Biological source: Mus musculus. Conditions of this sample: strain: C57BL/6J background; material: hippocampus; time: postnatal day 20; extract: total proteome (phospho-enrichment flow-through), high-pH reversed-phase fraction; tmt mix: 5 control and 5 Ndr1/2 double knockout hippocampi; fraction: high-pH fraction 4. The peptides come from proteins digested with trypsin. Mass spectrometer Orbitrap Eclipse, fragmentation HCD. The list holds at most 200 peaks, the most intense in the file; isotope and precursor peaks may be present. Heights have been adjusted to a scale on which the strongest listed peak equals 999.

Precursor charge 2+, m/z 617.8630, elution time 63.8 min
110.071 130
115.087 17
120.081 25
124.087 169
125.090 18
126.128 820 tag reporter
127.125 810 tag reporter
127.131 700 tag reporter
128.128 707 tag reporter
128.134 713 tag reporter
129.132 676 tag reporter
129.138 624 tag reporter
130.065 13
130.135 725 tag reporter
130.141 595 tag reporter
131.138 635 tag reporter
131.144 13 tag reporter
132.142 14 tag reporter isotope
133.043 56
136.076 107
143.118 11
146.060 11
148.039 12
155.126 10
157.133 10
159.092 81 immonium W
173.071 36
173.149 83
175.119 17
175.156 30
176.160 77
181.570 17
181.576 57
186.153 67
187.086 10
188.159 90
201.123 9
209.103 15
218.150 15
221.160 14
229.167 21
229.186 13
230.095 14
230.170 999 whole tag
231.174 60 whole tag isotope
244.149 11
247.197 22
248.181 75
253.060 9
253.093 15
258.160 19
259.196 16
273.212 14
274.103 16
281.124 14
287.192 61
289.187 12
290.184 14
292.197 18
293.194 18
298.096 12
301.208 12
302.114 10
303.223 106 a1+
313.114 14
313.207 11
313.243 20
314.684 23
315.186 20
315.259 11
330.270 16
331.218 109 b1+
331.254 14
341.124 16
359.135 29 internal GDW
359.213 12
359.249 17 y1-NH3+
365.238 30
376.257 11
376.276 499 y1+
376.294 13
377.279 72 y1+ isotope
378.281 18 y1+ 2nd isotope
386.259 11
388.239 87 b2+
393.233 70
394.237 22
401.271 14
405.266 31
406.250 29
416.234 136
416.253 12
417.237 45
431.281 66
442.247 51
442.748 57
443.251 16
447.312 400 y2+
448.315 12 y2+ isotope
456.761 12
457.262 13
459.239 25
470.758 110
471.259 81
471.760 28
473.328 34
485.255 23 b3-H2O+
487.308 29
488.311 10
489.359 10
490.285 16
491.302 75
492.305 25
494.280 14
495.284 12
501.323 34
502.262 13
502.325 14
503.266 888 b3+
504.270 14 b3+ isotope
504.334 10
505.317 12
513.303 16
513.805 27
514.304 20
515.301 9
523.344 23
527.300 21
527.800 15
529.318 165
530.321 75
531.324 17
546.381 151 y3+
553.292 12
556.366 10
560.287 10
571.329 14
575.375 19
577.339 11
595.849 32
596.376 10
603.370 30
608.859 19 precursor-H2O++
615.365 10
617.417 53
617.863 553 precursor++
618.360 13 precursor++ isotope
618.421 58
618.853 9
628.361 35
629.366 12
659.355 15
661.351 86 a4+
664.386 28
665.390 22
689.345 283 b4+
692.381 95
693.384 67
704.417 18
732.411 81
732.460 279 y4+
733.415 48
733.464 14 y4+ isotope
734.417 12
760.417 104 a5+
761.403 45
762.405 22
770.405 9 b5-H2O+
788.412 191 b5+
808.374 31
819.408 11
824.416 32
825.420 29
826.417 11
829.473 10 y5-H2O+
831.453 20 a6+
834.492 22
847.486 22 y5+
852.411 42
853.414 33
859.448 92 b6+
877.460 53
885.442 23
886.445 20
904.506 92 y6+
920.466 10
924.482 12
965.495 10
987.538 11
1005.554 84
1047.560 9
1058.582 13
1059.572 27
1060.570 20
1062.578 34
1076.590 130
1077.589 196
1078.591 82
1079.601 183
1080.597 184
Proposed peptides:
1. [+229.1629]-TGDWVAK[+229.1629] | secure
Formula: C51[13C]8H93N11[15N]2O15
Precursor mass error: -0.7 ppm
Share of listed intensity explained: 70%
Backbone bonds with an ion: 6 of 6
Organism: Mus musculus
Residues the ladder does not order: none
Probably co-isolated: [+229.1629]-GELYC[+57.0215]LPC[+57.0215]HDK[+229.1629] (3+), giving b2+ at 416.234; y2+ at 491.302; b3+ at 529.318; y3+ at 628.361; b4+ at 692.381; b5+ at 852.411; y5+ at 885.442; b6+ at 965.495